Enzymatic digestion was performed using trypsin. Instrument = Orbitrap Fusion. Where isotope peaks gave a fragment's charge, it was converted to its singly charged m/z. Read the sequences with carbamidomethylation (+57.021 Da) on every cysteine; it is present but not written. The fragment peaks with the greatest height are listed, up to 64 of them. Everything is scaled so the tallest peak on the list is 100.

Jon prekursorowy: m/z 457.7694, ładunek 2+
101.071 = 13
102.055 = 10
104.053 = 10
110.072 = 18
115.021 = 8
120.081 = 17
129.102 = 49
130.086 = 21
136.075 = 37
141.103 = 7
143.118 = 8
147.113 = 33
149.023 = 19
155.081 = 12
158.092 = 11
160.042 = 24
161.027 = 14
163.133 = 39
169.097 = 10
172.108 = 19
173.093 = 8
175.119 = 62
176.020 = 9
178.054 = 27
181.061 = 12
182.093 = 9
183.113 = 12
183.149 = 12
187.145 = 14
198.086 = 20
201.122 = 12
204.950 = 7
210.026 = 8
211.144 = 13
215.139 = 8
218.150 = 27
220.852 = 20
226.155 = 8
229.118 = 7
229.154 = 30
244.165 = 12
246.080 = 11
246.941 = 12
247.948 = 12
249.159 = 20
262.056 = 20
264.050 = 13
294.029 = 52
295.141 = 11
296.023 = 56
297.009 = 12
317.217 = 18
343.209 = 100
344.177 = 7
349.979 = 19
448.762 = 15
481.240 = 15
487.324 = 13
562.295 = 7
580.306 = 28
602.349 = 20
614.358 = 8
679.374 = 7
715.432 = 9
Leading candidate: QALDAVVAK, probability 0.99
Mods: none
Calculated mass: 913.5233 Da
Mass error: +1.1 ppm
Matched intensity: 27%
Cleavages seen: 6 of 8
Precursor neutral mass: 913.524 Da
Identified fragments: 147.113 = y1; 218.150 = y2; 317.217 = y3; 487.324 = y5; 244.165 = y5^2+; 602.349 = y6; 715.432 = y7; 129.102 = y1-18; 130.086 = y1-17; 201.122 = y2-17; 182.093 = b2-18; 481.240 = b5-18; 580.306 = b6-18; 679.374 = b7-18; 101.071 = a1; 172.108 = a2; 448.762 = prec-18^2+